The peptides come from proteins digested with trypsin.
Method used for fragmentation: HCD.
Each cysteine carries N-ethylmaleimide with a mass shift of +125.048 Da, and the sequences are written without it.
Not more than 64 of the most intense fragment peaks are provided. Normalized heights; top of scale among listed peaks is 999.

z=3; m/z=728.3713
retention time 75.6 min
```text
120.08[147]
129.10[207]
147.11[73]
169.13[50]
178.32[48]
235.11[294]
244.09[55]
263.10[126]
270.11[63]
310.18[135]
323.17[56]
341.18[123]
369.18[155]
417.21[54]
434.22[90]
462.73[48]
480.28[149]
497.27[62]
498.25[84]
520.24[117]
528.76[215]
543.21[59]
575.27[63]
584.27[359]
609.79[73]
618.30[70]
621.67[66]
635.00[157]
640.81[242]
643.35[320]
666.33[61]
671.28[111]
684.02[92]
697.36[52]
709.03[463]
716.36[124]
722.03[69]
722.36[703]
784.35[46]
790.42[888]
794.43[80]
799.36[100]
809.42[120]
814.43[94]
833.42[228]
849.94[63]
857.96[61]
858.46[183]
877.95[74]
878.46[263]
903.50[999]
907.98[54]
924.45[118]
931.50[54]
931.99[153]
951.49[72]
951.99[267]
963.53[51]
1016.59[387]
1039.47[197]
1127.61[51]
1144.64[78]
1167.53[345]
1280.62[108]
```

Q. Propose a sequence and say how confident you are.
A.
  DGPVKPSQDDQLLFYGLYK, probability 99%

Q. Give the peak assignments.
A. 147.11 (y1 +K), 310.18 (y2 +Y), 480.28 (y4 +GL), 643.35 (y5 +Y), 790.42 (y6 +F), 903.50 (y7 +L), 1016.59 (y8 +L), 1144.64 (y9 +Q), 907.98 (y15++), 270.11 (b3 +DGP), 369.18 (b4 +V), 497.27 (b5 +K), 341.18 (b7++ +PS), 809.42 (b8 +Q), 924.45 (b9 +D), 462.73 (b9++), 1039.47 (b10 +D), 520.24 (b10++), 1167.53 (b11 +Q), 584.27 (b11++), 1280.62 (b12 +L), 640.81 (b12++), 697.36 (b13++ +L), 129.10 (y1-H2O), 1127.61 (y9-NH3), 575.27 (b11-H2O++), 244.09 (internal-QD), 543.21 (internal-PSQDD), 120.08 (F immonium)

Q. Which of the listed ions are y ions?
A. y1, y2, y4, y5, y6, y7, y8, y9 and y15.

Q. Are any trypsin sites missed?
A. The peptide contains none.